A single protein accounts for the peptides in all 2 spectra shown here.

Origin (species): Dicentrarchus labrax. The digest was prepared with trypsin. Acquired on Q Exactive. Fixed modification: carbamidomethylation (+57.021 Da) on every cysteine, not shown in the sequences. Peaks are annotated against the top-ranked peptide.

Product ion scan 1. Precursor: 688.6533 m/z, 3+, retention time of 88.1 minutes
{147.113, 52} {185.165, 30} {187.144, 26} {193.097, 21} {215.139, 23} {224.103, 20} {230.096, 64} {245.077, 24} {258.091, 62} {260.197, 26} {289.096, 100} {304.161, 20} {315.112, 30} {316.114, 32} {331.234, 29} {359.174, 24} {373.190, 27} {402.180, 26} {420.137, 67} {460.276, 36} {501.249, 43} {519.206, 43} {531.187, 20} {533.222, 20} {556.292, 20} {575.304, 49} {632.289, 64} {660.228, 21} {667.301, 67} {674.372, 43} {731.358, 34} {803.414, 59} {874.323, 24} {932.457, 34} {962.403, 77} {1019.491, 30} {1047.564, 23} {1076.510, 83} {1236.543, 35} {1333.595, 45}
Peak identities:
y1 147.113
a2 185.165
int(PC-CO) 230.096
int(DE) 245.077
int(PC) 258.091
y2 260.197
int(CQ) 289.096
int(PCG) 315.112
int(DEA) 316.114
y3 331.234
int(QMV) 359.174
b3 373.190
int(LCQ) 402.180
int(CQM) 420.137
y4 460.276
b4 501.249
int(CQMV) 519.206
int(PCGSE) 531.187
int(LCQM) 533.222
y5 575.304
b5 632.289
int(PCGSEE) 660.228
y12 2+ 667.301
y6 674.372
b6 731.358
y7 803.414
y8 932.457
y9 1019.491
y10 1076.510
y11 1236.543
y12 1333.595
Candidate sequences:
- VLCQMVPCGSEEVDEAIK, probability 0.99

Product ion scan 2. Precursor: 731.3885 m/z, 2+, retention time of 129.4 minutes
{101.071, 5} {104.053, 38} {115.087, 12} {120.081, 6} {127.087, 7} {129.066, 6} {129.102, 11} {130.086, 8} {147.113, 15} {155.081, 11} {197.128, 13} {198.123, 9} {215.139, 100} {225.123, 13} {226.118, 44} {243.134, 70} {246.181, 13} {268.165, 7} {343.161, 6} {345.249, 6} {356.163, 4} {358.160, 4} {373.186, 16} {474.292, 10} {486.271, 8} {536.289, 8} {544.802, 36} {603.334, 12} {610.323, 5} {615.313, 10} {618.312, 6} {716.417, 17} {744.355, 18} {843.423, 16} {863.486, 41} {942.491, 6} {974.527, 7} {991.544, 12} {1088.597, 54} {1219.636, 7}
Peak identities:
imm(Q) 101.071
imm(M) 104.053
imm(F) 120.081
y1-H2O 129.102
y1-NH3 130.086
y1 147.113
int(PQ-CO) 198.123
a2 215.139
b2-H2O 225.123
int(PQ) 226.118
b2 243.134
y2 246.181
y3 345.249
b3-H2O 356.163
int(EEV) 358.160
int(PQF) 373.186
y4 474.292
int(PQFL) 486.271
y9-NH3 2+ 536.289
y9 2+ 544.802
y5 603.334
y10 2+ 610.323
int(PQFLE) 615.313
y6 716.417
int(PQFLEE) 744.355
y7 863.486
y8-NH3 974.527
y8 991.544
y9 1088.597
y10 1219.636
Candidate sequences:
- EIMPQFLEEVVK, probability 0.99

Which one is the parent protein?
Aldehyde dehydrogenase 9 family, member A1a, tandem duplicate 2 (LOC127350611, A0A8P4JYZ5).

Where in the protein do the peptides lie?
VLCQMVPCGSEEVDEAIK (91-108), EIMPQFLEEVVK (351-362).

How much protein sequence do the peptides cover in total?
5% of the sequence (30 out of 546 residues).